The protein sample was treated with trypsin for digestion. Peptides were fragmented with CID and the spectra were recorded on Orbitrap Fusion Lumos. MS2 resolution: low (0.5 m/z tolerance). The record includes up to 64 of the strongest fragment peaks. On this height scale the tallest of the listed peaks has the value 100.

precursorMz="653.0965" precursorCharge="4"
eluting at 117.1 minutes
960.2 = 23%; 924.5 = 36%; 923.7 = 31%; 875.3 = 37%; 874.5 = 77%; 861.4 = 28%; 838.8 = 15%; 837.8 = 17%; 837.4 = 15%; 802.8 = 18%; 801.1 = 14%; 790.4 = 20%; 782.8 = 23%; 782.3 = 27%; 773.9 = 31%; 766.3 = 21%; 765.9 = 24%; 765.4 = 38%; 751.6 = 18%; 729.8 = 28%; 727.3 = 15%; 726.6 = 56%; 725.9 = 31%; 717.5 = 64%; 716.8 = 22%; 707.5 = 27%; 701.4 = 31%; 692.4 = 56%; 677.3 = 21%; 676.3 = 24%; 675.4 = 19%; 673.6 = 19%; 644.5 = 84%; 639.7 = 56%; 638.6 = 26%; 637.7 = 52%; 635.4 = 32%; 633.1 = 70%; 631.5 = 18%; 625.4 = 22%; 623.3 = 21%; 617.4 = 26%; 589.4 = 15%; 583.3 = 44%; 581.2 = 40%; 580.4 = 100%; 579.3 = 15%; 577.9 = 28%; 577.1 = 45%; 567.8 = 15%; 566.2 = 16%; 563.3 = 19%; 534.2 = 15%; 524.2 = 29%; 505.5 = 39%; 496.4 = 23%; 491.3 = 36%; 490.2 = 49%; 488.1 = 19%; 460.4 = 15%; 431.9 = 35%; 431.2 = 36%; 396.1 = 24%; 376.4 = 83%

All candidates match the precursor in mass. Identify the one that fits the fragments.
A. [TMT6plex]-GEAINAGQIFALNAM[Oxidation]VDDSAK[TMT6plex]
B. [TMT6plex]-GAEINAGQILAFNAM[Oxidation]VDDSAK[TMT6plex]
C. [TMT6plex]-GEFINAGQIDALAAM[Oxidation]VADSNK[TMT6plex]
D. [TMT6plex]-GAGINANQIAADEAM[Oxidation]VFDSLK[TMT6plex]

[TMT6plex]-GEFINAGQIDALAAM[Oxidation]VADSNK[TMT6plex], choice C. How many b and y ions match? 4 for A, 5 for B, 14 for C and 3 for D.

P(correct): 99%
Peaks accounted for:
ion	m/z
y1	376.4
y2	490.2
b3	563.3
y10^2+	633.1
b11^2+	673.6
y4-NH3	675.4
b4	676.3
y4	692.4
y12^2+	725.9
b12^2+	729.8
b13^2+	765.4
y13^2+	782.3
b5	790.4
b14^2+	801.1
b6	861.4
b15^2+	874.5
b16^2+	924.5